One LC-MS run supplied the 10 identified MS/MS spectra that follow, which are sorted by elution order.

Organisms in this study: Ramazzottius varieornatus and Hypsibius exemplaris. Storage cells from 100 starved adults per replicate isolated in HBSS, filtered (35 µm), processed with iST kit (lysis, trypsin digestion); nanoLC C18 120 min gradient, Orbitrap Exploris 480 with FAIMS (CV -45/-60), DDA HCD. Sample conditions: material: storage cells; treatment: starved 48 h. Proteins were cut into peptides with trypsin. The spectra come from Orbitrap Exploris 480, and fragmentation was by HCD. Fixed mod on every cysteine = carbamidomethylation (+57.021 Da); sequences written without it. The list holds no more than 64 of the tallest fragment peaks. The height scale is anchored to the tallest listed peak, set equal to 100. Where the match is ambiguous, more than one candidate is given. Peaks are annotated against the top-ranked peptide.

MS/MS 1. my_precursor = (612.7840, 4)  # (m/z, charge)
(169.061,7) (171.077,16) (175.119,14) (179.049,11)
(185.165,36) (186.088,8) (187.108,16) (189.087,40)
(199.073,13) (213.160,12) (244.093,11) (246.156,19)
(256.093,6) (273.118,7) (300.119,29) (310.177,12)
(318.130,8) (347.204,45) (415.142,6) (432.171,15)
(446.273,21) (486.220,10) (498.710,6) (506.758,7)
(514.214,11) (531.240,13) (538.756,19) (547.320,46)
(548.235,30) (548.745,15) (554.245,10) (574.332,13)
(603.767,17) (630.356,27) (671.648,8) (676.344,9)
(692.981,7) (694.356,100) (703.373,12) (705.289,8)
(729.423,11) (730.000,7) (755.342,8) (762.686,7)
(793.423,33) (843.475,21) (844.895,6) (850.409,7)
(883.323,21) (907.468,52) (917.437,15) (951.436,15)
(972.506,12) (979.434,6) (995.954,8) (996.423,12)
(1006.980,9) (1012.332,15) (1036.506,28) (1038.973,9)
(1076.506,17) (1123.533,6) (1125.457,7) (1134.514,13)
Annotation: 574.332: y5, 703.373: y6 +E, 850.409: y7 +M(ox), 1076.506: y9 +PE, 538.756: y9++, 844.895: y14++, 1038.973: y18++, 692.981: y18+++, 187.108: b2 +VS, 506.758: y9-CH4SO++
Sequence: VSGQSTEAHVQM(ox)TPEM(ox)EAEARK, 0.90
Probably mixed in: TSENVM(ox)TVTAR [z=2] - 175.119: y1, 189.087: b2, 246.156: y2, 318.130: b3, 347.204: y3, 432.171: b4, 446.273: y4, 531.240: b5, 547.320: y5, 694.356: y6, 793.423: y7, 907.468: y8, 1036.506: y9

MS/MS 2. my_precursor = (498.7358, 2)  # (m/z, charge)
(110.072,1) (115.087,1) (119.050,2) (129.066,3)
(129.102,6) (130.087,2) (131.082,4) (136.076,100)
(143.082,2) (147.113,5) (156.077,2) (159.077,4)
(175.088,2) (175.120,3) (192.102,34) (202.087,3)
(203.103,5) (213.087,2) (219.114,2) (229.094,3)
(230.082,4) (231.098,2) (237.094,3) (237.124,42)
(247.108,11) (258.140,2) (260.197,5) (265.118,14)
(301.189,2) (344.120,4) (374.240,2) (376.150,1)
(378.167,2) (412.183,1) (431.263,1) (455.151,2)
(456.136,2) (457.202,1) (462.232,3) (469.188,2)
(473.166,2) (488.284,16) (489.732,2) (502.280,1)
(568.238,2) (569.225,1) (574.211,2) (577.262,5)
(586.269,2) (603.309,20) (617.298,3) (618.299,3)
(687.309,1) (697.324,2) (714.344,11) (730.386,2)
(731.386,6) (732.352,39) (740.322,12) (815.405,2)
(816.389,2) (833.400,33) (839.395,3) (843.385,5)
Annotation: 147.113: y1 +K, 260.197: y2 +L, 374.240: y3 +N, 431.263: y4 +G, 488.284: y5 +G, 603.309: y6 +D, 732.352: y7 +E, 833.400: y8 +T, 265.118: b2 +YT, 129.102: y1-H2O, 130.087: y1-NH3, 714.344: y7-H2O, 247.108: b2-H2O, 376.150: b3-H2O, 237.124: a2, 489.732: precursor-H2O++, 203.103: internal TE-CO, 213.087: internal TE-H2O, 229.094: internal GGN, 231.098: internal TE, 344.120: internal DGGN, 136.076: imm Y
Sequence: YTEDGGNLK, 0.99

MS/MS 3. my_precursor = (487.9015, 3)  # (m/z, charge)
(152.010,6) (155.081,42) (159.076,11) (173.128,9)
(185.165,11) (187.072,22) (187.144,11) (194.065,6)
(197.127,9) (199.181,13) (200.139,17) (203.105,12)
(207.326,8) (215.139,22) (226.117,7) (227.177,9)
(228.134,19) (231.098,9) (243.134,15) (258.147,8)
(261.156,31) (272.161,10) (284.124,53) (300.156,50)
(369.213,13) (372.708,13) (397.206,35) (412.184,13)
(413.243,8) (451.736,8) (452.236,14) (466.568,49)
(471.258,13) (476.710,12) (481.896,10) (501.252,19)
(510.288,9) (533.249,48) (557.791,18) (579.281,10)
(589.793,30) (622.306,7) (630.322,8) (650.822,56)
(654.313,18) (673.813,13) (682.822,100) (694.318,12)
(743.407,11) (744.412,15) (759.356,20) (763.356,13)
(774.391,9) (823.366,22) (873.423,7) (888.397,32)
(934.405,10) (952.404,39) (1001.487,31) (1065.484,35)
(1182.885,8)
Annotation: 579.281: y4, 694.318: y5 +D, 823.366: y6 +E, 412.184: y6++, 952.404: y7 +E, 476.710: y7++, 1065.484: y8 +L, 533.249: y8++, 589.793: y9++ +I, 654.313: y10++ +E, 682.822: y11++ +G, 155.081: b2 +PG, 284.124: b3 +E, 397.206: b4 +I, 510.288: b5 +L, 258.147: y2-H2O, 630.322: y5-CH4SO, 934.405: y7-H2O, 1001.487: y8-CH4SO, 557.791: y9-CH4SO++, 650.822: y11-CH4SO++, 673.813: y11-H2O++, 369.213: a4, 466.568: precursor-CH4SO+++, 481.896: precursor-H2O+++, 159.076: internal GE-CO, 187.072: internal GE, 199.181: internal IL-CO, 215.139: internal EI-CO, 227.177: internal IL, 243.134: internal EI, 300.156: internal GEI
Sequence: PGEILEEDRM(ox)EK, 0.99

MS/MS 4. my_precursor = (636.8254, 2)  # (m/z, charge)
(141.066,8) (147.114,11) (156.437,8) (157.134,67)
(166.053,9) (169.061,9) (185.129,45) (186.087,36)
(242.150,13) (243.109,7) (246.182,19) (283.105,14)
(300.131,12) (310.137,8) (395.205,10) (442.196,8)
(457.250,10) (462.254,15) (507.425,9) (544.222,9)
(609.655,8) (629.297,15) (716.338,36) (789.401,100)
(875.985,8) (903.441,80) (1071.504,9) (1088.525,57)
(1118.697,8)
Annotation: 147.114: y1 +K, 246.182: y2 +V, 462.254: y4 +SE, 789.401: y7 +PTE, 395.205: y7++, 903.441: y8 +N, 1088.525: y10 +GQ, 185.129: b2 +AL, 242.150: b3 +G, 1071.504: y10-NH3, 157.134: a2, 186.087: internal GQ, 243.109: internal QN, 300.131: internal GQN, 442.196: internal NPTE, 544.222: internal PTESE
Sequence: ALGQNPTESEVK, 0.99

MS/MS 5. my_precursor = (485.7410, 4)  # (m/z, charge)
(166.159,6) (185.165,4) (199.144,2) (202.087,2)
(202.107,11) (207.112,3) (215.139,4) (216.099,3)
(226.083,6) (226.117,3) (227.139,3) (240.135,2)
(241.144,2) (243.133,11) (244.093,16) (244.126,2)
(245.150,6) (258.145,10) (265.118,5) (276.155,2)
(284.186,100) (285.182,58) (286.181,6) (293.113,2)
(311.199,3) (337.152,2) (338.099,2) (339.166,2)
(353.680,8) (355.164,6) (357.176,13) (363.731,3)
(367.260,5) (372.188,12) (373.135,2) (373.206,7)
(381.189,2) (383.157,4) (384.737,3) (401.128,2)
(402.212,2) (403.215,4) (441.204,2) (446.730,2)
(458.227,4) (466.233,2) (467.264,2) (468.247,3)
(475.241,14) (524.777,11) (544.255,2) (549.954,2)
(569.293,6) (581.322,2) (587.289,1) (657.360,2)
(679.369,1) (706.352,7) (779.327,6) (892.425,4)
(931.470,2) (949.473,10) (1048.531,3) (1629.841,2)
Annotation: 569.293: y5, 706.352: y6 +H, 353.680: y6++, 403.215: y7++ +V, 446.730: y8++ +S, 949.473: y9 +G, 475.241: y9++, 1048.531: y10 +V, 524.777: y10++, 581.322: y11++ +L, 549.954: y16+++, 293.113: b2 +YE, 779.327: b7, 931.470: y9-H2O, 466.233: y9-H2O++, 1629.841: y16-H2O, 265.118: a2
Sequence: YEDKDGALVGSVHYTGTK, 0.90

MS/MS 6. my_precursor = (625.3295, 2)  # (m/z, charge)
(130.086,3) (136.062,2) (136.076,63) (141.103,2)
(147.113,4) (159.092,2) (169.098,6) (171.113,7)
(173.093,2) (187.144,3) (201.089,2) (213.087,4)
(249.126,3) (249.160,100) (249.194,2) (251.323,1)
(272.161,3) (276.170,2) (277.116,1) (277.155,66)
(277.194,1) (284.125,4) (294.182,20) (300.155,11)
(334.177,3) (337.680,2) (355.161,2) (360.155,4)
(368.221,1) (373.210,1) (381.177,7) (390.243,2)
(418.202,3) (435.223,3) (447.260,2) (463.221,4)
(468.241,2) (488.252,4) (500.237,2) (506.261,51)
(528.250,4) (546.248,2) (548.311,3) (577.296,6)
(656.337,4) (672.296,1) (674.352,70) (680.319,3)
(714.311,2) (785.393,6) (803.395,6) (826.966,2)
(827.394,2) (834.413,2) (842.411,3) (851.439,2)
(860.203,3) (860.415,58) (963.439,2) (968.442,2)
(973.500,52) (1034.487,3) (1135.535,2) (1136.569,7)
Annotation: 147.113: y1 +K, 294.182: y2 +F, 506.261: y4 +PD, 577.296: y5 +A, 674.352: y6 +P, 337.680: y6++, 803.395: y7 +E, 860.415: y8 +G, 973.500: y9 +I, 1136.569: y10 +Y, 277.155: b2 +LY, 390.243: b3 +I, 447.260: b4 +G, 130.086: y1-NH3, 276.170: y2-H2O, 488.252: y4-H2O, 656.337: y6-H2O, 842.411: y8-H2O, 249.160: a2, 141.103: internal PA-CO, 169.098: internal PA, 171.113: internal IG, 213.087: internal PD, 284.125: internal GEP, 300.155: internal IGE, 334.177: internal YIG, 355.161: internal GEPA, 360.155: internal PDF, 381.177: internal PAPD, 463.221: internal YIGE, 528.250: internal PAPDF, 136.076: imm Y
Sequence: LYIGEPAPDFK, 0.99

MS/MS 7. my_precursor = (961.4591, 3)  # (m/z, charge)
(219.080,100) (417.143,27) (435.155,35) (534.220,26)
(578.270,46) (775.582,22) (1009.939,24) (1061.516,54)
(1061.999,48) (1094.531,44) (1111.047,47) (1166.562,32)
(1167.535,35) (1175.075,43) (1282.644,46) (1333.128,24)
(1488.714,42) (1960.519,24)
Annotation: 578.270: y5, 1094.531: y11, 1488.714: y15, 1061.516: y21++, 1111.047: y22++ +V, 1175.075: y23++ +Q, 219.080: b2 +M(ox)A, 435.155: b4 +TD, 534.220: b5 +V, 1166.562: y23-NH3++, 417.143: b4-H2O
Sequence: M(ox)ATDVQVNFDSAVGHTVSGATTVSQSEK, 0.90

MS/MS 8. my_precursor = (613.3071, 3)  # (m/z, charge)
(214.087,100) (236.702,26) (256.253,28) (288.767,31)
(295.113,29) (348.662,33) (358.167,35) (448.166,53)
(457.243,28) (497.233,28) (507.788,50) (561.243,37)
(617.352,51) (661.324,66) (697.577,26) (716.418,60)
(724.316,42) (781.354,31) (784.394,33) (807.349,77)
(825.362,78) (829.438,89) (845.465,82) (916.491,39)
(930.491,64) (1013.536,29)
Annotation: 617.352: y5, 716.418: y6 +V, 845.465: y7 +E, 916.491: y8 +A, 1013.536: y9 +P, 448.166: b3 +M(ox)YH, 561.243: b4 +L, 724.316: b5 +Y, 825.362: b6 +T, 497.233: b8++ +PA, 807.349: b6-H2O
Sequence: M(ox)YHLYTPAEVEEVLK, 0.99

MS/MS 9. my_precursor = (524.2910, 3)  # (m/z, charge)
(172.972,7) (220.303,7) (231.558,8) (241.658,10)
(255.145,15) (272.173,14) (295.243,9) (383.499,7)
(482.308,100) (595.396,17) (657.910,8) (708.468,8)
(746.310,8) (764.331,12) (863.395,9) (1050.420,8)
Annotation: 272.173: y2 +PR, 482.308: y4 +PL, 241.658: y4++, 595.396: y5 +I, 708.468: y6 +L, 764.331: b7, 863.395: b8 +V, 255.145: y2-NH3, 746.310: b7-H2O
Sequence: QNTFSADVLIPLPR, 0.90

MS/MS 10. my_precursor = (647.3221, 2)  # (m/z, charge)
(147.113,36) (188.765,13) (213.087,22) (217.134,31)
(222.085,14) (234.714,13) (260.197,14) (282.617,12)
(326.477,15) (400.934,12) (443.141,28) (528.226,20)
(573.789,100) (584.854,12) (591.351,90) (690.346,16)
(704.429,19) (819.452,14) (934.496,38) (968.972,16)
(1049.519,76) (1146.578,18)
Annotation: 147.113: y1 +K, 260.197: y2 +L, 591.351: y5 +PSF, 704.429: y6 +I, 819.452: y7 +D, 934.496: y8 +D, 1049.519: y9 +D, 1146.578: y10 +P, 573.789: y10++, 217.134: a2, 213.087: internal PD, 443.141: internal PDDD
Sequence: FPDDDIPSFLK, 0.99